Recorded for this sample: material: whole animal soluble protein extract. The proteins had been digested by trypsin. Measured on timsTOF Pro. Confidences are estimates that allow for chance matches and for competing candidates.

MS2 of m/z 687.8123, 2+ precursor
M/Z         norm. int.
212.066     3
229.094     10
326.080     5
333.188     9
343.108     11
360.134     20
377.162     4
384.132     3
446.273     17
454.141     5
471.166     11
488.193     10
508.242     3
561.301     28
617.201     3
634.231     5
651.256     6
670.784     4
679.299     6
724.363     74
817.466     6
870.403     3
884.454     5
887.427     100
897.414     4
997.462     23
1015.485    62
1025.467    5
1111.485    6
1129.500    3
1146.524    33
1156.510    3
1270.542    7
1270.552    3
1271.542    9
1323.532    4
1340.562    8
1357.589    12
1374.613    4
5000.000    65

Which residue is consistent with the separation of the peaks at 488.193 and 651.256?
Measured gap 163.063 versus residue mass 163.063: a match to tyrosine (Y).

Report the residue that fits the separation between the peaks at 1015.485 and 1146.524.
Delta = 131.039; match: methionine (M) (residue mass 131.040).

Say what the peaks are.
333.188 is y3; 446.273 is y4; 561.301 is y5; 724.363 is y6; 887.427 is y7; 1015.485 is y8; 508.242 is y8^2+; 1146.524 is y9; 229.094 is b2; 360.134 is b3; 488.193 is b4; 651.256 is b5; 870.403 is y7-NH3; 1129.500 is y9-NH3; 212.066 is b2-NH3; 343.108 is b3-NH3; 471.166 is b4-NH3; 634.231 is b5-NH3; 679.299 is parent-NH3^2+; 1374.613 is parent

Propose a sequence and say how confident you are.
  NNMQYYDISAR [99%]

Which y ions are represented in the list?
y3, y4, y5, y6, y7, y8 and y9.

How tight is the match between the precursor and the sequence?
m/z (calc) = 687.8090; error = +4.8 ppm.